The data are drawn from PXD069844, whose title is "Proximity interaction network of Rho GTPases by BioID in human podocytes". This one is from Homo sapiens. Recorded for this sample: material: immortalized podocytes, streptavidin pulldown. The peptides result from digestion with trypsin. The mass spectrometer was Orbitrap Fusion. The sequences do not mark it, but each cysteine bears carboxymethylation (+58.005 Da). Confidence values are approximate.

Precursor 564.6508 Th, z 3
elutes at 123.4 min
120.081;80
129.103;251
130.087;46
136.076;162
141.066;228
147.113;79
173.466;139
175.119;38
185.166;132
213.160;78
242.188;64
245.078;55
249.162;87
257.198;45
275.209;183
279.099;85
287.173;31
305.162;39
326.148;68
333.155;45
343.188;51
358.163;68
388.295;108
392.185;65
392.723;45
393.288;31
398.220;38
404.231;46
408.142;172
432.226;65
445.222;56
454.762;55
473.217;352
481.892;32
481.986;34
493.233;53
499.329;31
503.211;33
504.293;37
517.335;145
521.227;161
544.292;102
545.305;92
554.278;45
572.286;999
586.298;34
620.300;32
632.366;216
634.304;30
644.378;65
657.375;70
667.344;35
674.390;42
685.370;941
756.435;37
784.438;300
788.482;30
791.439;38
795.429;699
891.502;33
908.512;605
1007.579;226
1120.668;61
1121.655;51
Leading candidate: unassigned